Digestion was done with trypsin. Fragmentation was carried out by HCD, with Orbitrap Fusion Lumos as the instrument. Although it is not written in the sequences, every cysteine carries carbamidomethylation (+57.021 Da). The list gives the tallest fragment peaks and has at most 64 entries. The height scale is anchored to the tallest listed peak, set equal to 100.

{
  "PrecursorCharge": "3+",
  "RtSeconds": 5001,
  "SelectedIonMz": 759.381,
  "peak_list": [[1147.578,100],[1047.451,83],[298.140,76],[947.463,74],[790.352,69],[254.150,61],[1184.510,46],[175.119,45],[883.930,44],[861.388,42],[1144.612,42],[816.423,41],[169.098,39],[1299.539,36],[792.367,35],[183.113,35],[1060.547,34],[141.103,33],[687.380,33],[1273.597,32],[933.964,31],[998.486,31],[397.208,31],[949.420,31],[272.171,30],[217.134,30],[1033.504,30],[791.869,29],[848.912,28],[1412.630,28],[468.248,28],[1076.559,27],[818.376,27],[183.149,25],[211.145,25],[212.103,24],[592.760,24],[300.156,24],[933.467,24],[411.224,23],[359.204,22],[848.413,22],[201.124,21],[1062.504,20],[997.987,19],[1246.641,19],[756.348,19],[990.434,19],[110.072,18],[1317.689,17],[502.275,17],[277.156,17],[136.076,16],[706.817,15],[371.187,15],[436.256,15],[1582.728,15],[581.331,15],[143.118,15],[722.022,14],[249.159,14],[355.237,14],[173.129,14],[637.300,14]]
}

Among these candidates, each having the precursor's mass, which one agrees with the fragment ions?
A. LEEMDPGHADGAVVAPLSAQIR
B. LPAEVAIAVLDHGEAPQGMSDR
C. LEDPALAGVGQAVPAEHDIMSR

The answer is B.

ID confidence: 99%
Peak identities:
immonium H	110.072
y1	175.119
a2	183.149
b2	211.145
internal-PAE	298.140
internal-AEV	300.156
internal-VAIA	355.237
internal-PAEV	397.208
b4	411.224
internal-PAEVA	468.248
b6	581.331
y11^2+	592.760
y13^2+	706.817
y14^2+	756.348
y7	790.352
y15^2+	791.869
y15^2+ isotope	792.367
y16^2+	848.413
y16^2+ isotope	848.912
y8	861.388
y17^2+	883.930
y18^2+	933.467
y18^2+ isotope	933.964
y9	990.434
y19^2+	997.987
y19^2+ isotope	998.486
y20^2+	1033.504
y10	1047.451
y11	1184.510
y12	1299.539
y13	1412.630
y15	1582.728
Probable co-eluting peptide: VTAVSLMESQLSPR, 2+, precursor 759.41. Ions: b2 201.124, y2 272.171, y3 359.204, y6 687.380, y7 816.423, y8 947.463, y9 1060.547, y10 1147.578, b12 1246.641, y12 1317.689